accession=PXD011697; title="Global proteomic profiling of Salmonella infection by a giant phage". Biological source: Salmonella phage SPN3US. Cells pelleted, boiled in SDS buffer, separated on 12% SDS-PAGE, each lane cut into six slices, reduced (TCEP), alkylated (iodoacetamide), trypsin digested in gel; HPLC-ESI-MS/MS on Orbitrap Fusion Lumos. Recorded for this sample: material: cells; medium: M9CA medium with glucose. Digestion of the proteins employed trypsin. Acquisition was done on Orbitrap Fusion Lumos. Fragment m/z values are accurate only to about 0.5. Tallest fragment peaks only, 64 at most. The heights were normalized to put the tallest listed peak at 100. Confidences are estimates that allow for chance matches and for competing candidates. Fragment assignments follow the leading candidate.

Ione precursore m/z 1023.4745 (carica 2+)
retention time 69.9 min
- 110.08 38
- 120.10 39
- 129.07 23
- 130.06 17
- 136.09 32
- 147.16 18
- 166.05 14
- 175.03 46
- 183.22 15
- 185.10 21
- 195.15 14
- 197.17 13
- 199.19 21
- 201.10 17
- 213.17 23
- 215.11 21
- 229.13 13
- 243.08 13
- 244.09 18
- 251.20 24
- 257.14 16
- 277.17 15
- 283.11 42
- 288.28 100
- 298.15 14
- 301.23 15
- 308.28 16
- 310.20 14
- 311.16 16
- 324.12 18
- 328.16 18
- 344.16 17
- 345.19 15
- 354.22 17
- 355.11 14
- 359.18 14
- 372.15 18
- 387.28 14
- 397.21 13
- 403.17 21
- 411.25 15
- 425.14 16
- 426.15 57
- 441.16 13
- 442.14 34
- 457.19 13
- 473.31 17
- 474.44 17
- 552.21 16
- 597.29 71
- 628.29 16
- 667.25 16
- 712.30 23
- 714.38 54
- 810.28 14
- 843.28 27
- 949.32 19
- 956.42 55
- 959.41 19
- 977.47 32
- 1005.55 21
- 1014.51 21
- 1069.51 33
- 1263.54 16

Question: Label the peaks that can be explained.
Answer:
175.03 → y1+ +R
288.28 → y2+ +L
403.17 → y3+ +D
597.29 → y5+ +GH
712.30 → y6+ +D
843.28 → y7+ +M
956.42 → y8+ +L
1069.51 → y9+ +I
1263.54 → y11+ +GH
311.16 → b2+ +FY
426.15 → b3+ +D
977.47 → b8+
959.41 → b8-H2O+
283.11 → a2+
1014.51 → p-H2O++
110.08 → imm(H)
136.09 → imm(Y)

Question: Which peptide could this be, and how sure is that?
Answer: FYDIDEGHILMDGHDLR
ID confidence: confident, 99%

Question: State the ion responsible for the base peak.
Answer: Identity of m/z 288.28: y2+ - the last 2 residues (LR), charge 1+.

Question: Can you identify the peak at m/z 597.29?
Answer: m/z 597.29 represents y5+, namely the last 5 residues (GHDLR), charge 1+.

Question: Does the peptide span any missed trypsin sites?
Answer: Count: 0.

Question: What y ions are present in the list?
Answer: y1, y2, y3, y5, y6, y7, y8, y9 and y11.